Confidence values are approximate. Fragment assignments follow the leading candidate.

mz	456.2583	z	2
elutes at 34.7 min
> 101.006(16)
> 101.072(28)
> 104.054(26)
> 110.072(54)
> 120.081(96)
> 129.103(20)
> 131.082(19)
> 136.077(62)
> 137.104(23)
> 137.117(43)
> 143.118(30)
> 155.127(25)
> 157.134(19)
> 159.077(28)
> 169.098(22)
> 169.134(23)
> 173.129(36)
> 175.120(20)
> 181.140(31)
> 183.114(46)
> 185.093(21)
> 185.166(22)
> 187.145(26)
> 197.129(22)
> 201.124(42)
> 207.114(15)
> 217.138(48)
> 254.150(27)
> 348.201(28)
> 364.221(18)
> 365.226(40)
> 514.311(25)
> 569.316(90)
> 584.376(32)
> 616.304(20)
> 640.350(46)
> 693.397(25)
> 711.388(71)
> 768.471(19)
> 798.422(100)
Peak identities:
181.14  y1
365.23  y3
569.32  y5
640.35  y6
711.39  y7
798.42  y8
201.12  b2
348.20  y3-NH3
183.11  b2-H2O
254.15  b3-H2O
173.13  a2
131.08  SA-CO internal
159.08  SA internal
185.09  PS internal
120.08  Imm-F
Interpretation: ISAAGFPSR[+6.0201], 99%
Modifications: a heavy SILAC label on R9; Molecular formula: C34[13C]6H64N12O12; Backbone bonds with an ion: 6 of 8; Order taken from the database: G5-F6, P7-S8

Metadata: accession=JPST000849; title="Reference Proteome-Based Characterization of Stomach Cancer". Source species: Homo sapiens. Cleaved with trypsin. For these measurements the instrument was Q Exactive and fragmentation was done by HCD.